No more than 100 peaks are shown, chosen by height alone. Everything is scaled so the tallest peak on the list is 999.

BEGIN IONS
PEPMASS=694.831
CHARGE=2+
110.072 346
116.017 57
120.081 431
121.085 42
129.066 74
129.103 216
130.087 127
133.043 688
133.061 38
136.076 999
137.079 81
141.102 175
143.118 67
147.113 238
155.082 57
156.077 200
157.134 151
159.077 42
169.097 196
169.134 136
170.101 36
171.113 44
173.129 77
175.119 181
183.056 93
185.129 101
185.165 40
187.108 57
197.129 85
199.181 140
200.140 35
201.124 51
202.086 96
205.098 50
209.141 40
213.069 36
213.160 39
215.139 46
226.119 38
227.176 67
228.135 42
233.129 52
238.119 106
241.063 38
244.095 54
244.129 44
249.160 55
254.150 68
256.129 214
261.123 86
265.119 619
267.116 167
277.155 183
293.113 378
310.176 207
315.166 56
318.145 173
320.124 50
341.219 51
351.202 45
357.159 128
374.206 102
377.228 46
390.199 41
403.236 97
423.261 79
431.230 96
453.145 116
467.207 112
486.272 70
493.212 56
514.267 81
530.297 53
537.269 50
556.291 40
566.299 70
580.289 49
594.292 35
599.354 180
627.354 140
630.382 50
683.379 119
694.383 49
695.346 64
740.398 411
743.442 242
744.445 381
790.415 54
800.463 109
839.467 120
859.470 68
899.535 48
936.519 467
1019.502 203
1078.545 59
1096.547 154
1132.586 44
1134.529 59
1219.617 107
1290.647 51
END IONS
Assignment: YEC(+57.02)PVGPYLYK (0.99)
Chemical formula: C66H93N13O18S | Theoretical neutral mass: 1387.6482 Da | Explained intensity: 46% | Precursor neutral mass: 1387.647 Da
What each peak is: imm Y at 136.08, imm C(cam) at 133.04, a2 at 265.12, y8 at 936.52, y6 at 740.40, b2 at 293.11, y1 at 147.11, y1-H2O at 129.10, y2 at 310.18, internal-GPY at 318.15, y9 at 1096.55, internal-PVGPYL at 627.35, internal-C(+57.02)PV at 357.16, y1-NH3 at 130.09, y7 at 839.47, y5 at 683.38, b3 at 453.15, internal-PYL at 374.21, internal-GPYL at 431.23, imm Y iso1 at 137.08, internal-PVGPY at 514.27, y3 at 423.26, internal-PVG at 254.15, internal-PYLY at 537.27, internal-PVGP at 351.20

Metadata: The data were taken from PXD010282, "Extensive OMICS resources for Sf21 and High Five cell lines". The study covers Spodoptera frugiperda and Trichoplusia ni. Conditions of this sample: strain: Sf21; material: cells; extract: tryptic peptides, high pH reversed-phase prefractionated; method: MaxQuant Andromeda peak list, HCD FTMS. The enzyme used for digestion was trypsin. The software merged each recognised isotope cluster into one peak at charge 1.